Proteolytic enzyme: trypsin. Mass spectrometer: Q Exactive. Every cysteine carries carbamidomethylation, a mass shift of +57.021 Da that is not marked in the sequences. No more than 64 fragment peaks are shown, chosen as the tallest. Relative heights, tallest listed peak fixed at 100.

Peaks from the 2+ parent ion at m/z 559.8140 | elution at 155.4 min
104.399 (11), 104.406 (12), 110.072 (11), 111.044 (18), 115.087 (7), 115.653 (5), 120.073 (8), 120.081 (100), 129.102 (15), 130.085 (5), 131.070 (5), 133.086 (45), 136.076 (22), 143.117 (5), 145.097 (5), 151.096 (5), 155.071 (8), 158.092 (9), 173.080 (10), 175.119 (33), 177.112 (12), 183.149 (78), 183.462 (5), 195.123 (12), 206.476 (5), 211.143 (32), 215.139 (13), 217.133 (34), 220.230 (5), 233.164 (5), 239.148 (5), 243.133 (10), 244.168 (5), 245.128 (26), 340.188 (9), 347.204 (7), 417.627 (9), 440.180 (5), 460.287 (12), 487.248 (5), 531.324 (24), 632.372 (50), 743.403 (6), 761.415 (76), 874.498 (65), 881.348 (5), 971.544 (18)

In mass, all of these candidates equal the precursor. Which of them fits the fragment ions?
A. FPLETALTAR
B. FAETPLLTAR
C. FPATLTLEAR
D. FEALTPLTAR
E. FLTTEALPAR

Best fit: A

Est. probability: 99%
Interpreted peaks: 175.12: y1; 347.20: y3; 460.29: y4; 531.32: y5; 632.37: y6; 761.42: y7; 874.50: y8; 971.54: y9; 245.13: b2; 158.09: y1-17; 743.40: y7-18; 217.13: a2; 183.15: int PL-28; 211.14: int PL; 215.14: int LT; 243.13: int LE; 340.19: int PLE; 120.08: F immonium